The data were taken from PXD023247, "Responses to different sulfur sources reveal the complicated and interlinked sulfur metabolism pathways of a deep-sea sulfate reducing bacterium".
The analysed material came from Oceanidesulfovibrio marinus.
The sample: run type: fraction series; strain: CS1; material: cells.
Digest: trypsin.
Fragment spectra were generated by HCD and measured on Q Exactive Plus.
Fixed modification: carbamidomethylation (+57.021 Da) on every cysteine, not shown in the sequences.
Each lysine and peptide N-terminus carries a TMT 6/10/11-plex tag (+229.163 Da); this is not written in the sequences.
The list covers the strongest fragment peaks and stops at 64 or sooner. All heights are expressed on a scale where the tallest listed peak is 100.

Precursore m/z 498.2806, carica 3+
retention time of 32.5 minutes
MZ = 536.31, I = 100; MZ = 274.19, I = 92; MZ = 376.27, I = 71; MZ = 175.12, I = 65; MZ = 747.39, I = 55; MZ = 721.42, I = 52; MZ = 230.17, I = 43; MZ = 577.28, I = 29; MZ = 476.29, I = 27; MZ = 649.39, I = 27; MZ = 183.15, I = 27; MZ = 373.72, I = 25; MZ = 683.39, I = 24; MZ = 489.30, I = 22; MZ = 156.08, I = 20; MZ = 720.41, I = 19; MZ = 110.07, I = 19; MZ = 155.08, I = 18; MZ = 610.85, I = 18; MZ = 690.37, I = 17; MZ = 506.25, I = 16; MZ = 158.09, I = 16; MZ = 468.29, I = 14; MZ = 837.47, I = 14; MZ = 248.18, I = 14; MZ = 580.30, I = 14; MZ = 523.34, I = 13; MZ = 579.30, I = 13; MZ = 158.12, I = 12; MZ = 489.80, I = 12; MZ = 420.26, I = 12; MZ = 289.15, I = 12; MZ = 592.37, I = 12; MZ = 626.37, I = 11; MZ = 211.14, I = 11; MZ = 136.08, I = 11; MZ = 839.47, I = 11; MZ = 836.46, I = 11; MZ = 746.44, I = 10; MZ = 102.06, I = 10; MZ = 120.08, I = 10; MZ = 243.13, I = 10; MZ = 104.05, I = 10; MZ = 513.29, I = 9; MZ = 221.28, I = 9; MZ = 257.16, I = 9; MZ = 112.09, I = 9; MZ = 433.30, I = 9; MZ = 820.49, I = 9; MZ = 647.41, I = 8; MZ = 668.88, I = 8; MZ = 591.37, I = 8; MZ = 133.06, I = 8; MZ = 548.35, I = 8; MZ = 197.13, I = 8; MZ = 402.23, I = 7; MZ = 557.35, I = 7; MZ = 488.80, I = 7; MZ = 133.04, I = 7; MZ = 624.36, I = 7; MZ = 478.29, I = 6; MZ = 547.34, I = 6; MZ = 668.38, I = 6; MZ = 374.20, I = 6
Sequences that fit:
1) M(ox)EALGPLCK (0.99)
Modifications: oxidation on M1; Mass error: +0.3 ppm; Intensity explained: 39%; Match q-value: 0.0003; Order not fixed by the main ion series: M1-E2
Assigned peaks:
- y(2)+, 536.31
- y(1)+, 376.27
- b(5)+, 747.39
- cleaved tag, 230.17
- b(3)+, 577.28
- y(3)+, 649.39
- y(4)++, 373.72
- b(5)-CH4SO+, 683.39
- b(4)+, 690.37
- b(2)+, 506.25
- b(4)-CH4SO+, 626.37
- y(4)+, 746.44
- imm. E, 102.06
- imm. M, 104.05
- b(3)-CH4SO+, 513.29
- y(5)++, 402.23
- imm. C(cam), 133.04